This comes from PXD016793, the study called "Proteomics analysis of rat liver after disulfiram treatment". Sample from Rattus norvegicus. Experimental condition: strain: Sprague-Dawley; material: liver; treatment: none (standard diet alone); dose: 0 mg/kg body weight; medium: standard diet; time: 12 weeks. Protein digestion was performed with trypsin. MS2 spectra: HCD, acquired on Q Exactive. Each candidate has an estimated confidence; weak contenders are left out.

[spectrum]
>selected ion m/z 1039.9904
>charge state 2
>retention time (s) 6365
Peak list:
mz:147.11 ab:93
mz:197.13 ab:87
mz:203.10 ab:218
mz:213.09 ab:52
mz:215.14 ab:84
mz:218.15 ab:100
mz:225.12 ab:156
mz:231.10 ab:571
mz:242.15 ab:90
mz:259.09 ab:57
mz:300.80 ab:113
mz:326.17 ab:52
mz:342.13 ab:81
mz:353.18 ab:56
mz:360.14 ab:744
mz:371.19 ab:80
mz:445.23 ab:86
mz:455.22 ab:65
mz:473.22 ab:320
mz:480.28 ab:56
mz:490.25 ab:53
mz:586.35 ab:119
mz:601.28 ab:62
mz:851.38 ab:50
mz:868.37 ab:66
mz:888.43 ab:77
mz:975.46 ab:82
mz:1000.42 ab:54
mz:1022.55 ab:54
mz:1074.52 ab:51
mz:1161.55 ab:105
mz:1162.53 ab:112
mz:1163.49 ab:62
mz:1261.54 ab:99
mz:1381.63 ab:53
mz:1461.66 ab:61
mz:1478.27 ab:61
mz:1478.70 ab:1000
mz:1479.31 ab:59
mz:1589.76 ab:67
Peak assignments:
147.11  y1
218.15  y2
480.28  y4
888.43  y7
975.46  y8
1074.52  y9
1161.55  y10
1381.63  y12
1478.70  y13
231.10  b2
360.14  b3
473.22  b4
601.28  b5
1461.66  y13-NH3
213.09  b2-H2O
342.13  b3-H2O
455.22  b4-H2O
203.10  a2
445.23  a4
242.15  internal LQ
259.09  internal EE
353.18  internal ELQ-H2O
371.19  internal ELQ
Assignment: TEELQPGYSVSNYMYVAK (confident)
Modifications: none; Molecular formula: C93H139N21O31S; Calculated mass: 2077.9667 Da; Error: -0.2 ppm; Cleavages seen: 12 of 17; Observed mass: 2077.966 Da; Residues whose order the peaks leave open: T1-E2, G7-Y8, N12-M14, Y15-V16